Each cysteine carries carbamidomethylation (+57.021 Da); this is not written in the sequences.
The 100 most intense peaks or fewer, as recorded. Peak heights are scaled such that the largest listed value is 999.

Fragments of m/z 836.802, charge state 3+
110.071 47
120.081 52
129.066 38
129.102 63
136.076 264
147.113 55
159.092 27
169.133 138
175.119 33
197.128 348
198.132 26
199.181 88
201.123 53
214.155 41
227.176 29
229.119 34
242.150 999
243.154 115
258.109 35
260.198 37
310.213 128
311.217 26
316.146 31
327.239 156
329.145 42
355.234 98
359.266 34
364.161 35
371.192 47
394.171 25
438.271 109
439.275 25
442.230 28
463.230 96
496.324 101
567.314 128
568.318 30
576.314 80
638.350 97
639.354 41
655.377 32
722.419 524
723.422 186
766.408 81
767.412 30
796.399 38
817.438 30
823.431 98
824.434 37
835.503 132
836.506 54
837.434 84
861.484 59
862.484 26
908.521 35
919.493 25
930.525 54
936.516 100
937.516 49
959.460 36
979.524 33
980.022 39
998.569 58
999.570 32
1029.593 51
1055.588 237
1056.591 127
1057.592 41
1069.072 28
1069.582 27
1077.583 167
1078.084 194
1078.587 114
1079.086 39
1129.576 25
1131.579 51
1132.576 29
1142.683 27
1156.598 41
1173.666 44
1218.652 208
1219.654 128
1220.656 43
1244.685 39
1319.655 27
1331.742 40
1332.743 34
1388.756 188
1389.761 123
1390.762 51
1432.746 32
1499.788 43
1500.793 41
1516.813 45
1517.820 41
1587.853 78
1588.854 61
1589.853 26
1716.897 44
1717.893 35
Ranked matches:
#1 GALIPVLQEAQGLYGYLPEHVIK: 0.99
Intensity explained: 81%
Measured neutral mass: 2507.384 Da
Order not fixed by the main ion series: G1-A2, P5-V6, L7-Q8, Y16-L17, P18-E19
Marked peaks:
242.150: b3
722.419: y6
197.128: internal PV
136.076: imm Y
1055.588: y9
1218.652: y10
1078.084: y19²⁺ iso1
1388.756: y12
723.422: y6 iso1
1077.583: y19²⁺
327.239: a4
169.133: internal PV-CO
567.314: internal PVLQE
1219.654: y10 iso1
310.213: internal IPV
1056.591: y9 iso1
1389.761: y12 iso1
243.154: b3 iso1
1078.587: y19²⁺ iso2
438.271: internal PVLQ
496.324: y4
355.234: b4
638.350: internal PVLQEA
463.230: internal PEHV
199.181: internal LI-CO
576.314: internal PEHVI
1587.853: y14
129.102: y1-H2O
1588.854: y14 iso1
998.569: y8
147.113: y1
1390.762: y12 iso2
110.071: imm H
371.192: internal LQE
1516.813: y13
1716.897: y15
1220.656: y10 iso2
1499.788: y13-NH3
329.145: internal QEA
639.354: internal PVLQEA iso1
1057.592: y9 iso2
1517.820: y13 iso1
1500.793: y13-NH3 iso1
214.155: a3
1331.742: y11
1079.086: y19²⁺ iso3
980.022: y17²⁺ iso1
129.066: b2
260.198: y2
364.161: internal PEH
258.109: internal QE
1717.893: y15 iso1
359.266: y3
1332.743: y11 iso1
979.524: y17²⁺
999.570: y8 iso1
568.318: internal PVLQE iso1
227.176: internal LI
442.230: internal LQEA
1069.072: y19-NH3²⁺
1069.582: y19-NH3²⁺ iso1
198.132: internal PV iso1
1589.853: y14 iso2
311.217: internal IPV iso1
439.275: internal PVLQ iso1
Likely interfering peptide: EETGLLVITEVVDVR/2 at m/z 836.46, with y1 175.119, y7 817.438, y8 930.525, y9 1029.593, y10 1142.683

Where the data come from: Enzyme used for proteolysis: trypsin. Recorded with HCD fragmentation (instrument: Orbitrap Exploris 480).